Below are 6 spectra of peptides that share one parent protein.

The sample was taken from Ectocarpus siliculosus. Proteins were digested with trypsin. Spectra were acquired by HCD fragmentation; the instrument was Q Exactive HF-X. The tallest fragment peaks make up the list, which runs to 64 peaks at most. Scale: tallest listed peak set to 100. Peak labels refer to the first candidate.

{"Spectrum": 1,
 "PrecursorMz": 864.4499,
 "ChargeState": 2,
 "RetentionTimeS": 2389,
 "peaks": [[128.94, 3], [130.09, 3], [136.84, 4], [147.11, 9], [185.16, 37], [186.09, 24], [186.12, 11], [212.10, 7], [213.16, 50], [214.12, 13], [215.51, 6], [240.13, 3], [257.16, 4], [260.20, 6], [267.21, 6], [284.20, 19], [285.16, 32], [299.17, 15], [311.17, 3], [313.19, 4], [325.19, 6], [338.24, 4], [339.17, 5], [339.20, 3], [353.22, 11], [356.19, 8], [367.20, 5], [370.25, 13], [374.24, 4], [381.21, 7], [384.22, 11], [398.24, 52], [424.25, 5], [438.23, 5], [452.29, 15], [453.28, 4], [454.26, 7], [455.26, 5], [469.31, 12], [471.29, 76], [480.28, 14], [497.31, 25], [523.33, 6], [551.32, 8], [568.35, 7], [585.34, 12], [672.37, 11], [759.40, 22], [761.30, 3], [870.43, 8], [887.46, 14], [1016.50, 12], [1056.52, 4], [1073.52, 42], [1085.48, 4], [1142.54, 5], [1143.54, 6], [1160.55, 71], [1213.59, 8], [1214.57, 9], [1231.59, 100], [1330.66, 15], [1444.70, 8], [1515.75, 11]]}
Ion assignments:
y1 +K 147.11
y2 +I 260.20
y3 +N 374.24
y4 +P 471.29
y5 +N 585.34
y6 +S 672.37
y7 +S 759.40
y8 +Q 887.46
y9 +E 1016.50
y10 +G 1073.52
y11 +S 1160.55
y12 +A 1231.59
y13 +V 1330.66
y14 +N 1444.70
y15 +A 1515.75
b2 +VL 213.16
b3 +A 284.20
b4 +N 398.24
b5 +V 497.31
b6 +A 568.35
y1-NH3 130.09
y4-H2O 453.28
y4-NH3 454.26
y8-NH3 870.43
y11-H2O 1142.54
y12-H2O 1213.59
y12-NH3 1214.57
b4-NH3 381.21
b5-NH3 480.28
b6-NH3 551.32
a2 185.16
a4 370.25
a5 469.31
internal-AN 186.09
internal-NV-CO 186.12
internal-NP 212.10
internal-NV 214.12
internal-ANV 285.16
internal-LAN 299.17
internal-PNI 325.19
internal-ANVA 356.19
y11-H2O M+1 1143.54
ID: VLANVASGEQSSNPNIK [99%]

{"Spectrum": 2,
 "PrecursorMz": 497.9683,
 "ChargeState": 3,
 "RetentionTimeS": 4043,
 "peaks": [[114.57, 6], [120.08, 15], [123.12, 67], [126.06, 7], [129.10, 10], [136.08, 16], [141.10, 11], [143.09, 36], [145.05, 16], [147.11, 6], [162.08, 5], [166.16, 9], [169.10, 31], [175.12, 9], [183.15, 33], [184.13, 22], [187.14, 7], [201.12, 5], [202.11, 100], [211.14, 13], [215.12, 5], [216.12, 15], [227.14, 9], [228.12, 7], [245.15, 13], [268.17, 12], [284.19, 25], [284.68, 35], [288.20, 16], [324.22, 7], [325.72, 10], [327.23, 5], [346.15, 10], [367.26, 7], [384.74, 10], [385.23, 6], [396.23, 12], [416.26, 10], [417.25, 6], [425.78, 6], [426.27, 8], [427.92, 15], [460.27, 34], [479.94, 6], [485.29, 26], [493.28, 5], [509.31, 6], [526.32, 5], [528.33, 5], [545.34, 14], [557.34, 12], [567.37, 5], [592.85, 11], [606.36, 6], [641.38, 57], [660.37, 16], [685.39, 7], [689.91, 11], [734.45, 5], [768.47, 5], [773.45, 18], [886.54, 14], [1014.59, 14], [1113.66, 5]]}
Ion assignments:
y1 +R 175.12
y2 +L 288.20
y3 +E 417.25
y4 +K 545.34
y5 +D 660.37
y6 +L 773.45
y7 +I 886.54
y8 +Q 1014.59
y9 +V 1113.66
y9++ 557.34
y10++ +A 592.85
y11++ +P 641.38
y11+++ 427.92
y12++ +P 689.91
y12+++ 460.27
b2 +LP 211.14
b6 606.36
a2 183.15
internal-PAV 268.17
internal-PAVQ 396.23
internal-PPAVQ 493.28
internal-PAVQI 509.31
ID: LPPAVQILDKELR [99%]

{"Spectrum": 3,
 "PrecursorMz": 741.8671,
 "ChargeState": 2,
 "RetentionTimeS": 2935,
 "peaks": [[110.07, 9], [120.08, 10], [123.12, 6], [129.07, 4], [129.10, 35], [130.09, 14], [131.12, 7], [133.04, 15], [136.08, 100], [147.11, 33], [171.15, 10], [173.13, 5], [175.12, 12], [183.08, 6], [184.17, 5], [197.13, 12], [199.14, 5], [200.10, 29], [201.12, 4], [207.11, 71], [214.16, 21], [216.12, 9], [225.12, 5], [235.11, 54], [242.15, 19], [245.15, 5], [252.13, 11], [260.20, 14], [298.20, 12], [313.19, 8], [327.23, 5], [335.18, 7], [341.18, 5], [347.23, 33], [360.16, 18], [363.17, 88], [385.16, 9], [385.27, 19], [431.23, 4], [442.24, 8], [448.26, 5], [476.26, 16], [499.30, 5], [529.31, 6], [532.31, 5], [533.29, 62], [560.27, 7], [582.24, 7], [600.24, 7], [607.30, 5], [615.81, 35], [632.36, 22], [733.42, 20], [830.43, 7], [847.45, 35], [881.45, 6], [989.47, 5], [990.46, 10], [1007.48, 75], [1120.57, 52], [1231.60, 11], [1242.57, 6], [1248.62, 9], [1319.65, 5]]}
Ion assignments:
y1 +K 147.11
y2 +L 260.20
y3 +S 347.23
y5 +GE 533.29
y6 +V 632.36
y7 +T 733.42
y8 +N 847.45
y9 +C(cam) 1007.48
y10 +L 1120.57
y11 +Q 1248.62
y12 +A 1319.65
b2 +YA 235.11
b3 +Q 363.17
y1-H2O 129.10
y1-NH3 130.09
y8-NH3 830.43
y9-NH3 990.46
y11-NH3 1231.60
y11-H2O++ 615.81
a2 207.11
internal-TV-CO 173.13
internal-AQ 200.10
internal-TV 201.12
internal-QL-CO 214.16
internal-QL 242.15
internal-AQL 313.19
immonium C(cam) 133.04
immonium Y 136.08
ID: YAQLC(cam)NTVGESLK [99%]

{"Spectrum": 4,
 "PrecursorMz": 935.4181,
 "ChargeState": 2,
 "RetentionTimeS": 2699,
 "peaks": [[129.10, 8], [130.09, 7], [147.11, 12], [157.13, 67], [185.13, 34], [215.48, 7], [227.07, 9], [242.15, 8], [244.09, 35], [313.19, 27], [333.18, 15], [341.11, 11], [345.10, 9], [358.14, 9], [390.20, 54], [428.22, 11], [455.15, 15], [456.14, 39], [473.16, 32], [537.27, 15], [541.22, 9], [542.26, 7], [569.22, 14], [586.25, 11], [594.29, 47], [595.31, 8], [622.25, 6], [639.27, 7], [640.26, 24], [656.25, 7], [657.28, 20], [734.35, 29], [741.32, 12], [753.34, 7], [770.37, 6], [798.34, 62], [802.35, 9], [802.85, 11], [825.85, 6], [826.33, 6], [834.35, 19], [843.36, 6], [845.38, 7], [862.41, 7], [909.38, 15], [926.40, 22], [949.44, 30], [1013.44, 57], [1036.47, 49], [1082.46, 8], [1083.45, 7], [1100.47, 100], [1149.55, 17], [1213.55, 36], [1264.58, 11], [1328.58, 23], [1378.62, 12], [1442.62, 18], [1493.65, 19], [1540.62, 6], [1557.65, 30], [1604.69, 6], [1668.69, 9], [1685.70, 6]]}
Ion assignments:
y1 +K 147.11
y3 +GE 333.18
y4 +G 390.20
y5 +F 537.27
y6 +G 594.29
y7 +M(ox) 741.32
y8 +G 798.34
y9 +Q 926.40
y10 +S 1013.44
y11 +S 1100.47
y12 +L 1213.55
y13 +D 1328.58
y14 +N 1442.62
y15 +D 1557.65
y16 +Q 1685.70
y16++ 843.36
b2 +AI 185.13
b3 +Q 313.19
b4 +D 428.22
b5 +N 542.26
b6 +D 657.28
b7 +L 770.37
y1-H2O 129.10
y1-NH3 130.09
y8-CH4SO 734.35
y9-CH4SO 862.41
y9-NH3 909.38
y10-CH4SO 949.44
y11-CH4SO 1036.47
y11-H2O 1082.46
y11-NH3 1083.45
y12-CH4SO 1149.55
y13-CH4SO 1264.58
y14-CH4SO 1378.62
y15-CH4SO 1493.65
y15-NH3 1540.62
y16-NH3 1668.69
y16-H2O++ 834.35
b6-H2O 639.27
b6-NH3 640.26
b7-NH3 753.34
a2 157.13
internal-IQ 242.15
internal-QD 244.09
internal-DND 345.10
internal-QDN 358.14
internal-QDND 473.16
ID: AIQDNDLSSQGM(ox)GFGGEK [99%]

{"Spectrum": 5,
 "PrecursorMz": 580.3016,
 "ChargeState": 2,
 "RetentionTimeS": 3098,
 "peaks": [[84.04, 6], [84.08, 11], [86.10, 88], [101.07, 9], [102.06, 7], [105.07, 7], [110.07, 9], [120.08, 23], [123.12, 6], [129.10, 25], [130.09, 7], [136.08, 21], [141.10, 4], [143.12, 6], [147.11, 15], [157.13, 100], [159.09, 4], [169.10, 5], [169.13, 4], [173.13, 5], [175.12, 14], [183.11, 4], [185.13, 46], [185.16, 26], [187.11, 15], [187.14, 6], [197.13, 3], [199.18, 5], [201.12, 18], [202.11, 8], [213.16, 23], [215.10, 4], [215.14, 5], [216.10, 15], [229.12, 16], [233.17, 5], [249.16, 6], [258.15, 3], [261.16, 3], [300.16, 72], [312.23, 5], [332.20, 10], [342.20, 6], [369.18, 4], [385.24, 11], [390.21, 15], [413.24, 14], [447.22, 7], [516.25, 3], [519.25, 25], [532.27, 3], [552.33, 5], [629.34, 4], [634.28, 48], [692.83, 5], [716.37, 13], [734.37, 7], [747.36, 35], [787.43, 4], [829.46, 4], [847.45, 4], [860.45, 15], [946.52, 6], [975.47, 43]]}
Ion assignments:
y1 +R 175.12
y4 +GSA 390.21
y5 +E 519.25
y6 +D 634.28
y7 +I 747.36
y8 +L 860.45
y9 +D 975.47
b2 +AI 185.13
b3 +D 300.16
b4 +L 413.24
a2 157.13
a4 385.24
internal-ID-CO 201.12
internal-GSA 216.10
internal-ID 229.12
internal-IDL 342.20
immonium E-H2O 84.04
immonium L/I 86.10
immonium E 102.06
ID: AIDLIDEGSAR [99%]

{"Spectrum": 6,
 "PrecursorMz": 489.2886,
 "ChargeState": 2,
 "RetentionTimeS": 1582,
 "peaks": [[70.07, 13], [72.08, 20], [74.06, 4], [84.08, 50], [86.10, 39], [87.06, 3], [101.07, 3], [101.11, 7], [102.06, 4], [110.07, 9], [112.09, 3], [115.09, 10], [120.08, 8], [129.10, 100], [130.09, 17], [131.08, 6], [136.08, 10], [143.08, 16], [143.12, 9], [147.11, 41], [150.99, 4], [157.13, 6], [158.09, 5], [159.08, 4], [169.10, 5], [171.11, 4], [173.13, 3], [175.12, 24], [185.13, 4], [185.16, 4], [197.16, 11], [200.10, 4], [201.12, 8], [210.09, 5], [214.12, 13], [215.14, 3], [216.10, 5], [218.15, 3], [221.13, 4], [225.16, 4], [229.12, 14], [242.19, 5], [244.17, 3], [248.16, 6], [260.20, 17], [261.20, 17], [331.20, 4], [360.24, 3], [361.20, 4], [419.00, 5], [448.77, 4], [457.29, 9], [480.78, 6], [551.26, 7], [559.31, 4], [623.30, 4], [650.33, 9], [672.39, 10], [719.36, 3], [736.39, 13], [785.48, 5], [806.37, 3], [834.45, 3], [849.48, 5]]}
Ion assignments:
y1 +K 147.11
y2 +I 260.20
y5 +EM(ox)S 623.30
y6 +L 736.39
y7 +I 849.48
b2 +KI 242.19
y1-H2O 129.10
y1-NH3 130.09
y5-CH4SO 559.31
y6-CH4SO 672.39
y7-CH4SO 785.48
b2-NH3 225.16
a1 101.11
parent-CH4SO++ 457.29
parent-NH3++ 480.78
immonium K-NH3 84.08
immonium L/I 86.10
immonium E 102.06
ID: KILEM(ox)SIK [99%]

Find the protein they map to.
ATP-dependent Clp protease ATP-binding subunit clpA homolog (clpC, D1J7B8).

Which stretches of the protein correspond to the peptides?
KILEMSIK (86-93), VLANVASGEQSSNPNIK (152-168), AIDLIDEGSAR (417-427), LPPAVQILDKELR (435-447), AIQDNDLSSQGMGFGGEK (693-710), YAQLCNTVGESLK (718-730).

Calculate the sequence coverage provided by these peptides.
The peptides include 80 of the 903 residues of the protein (9%).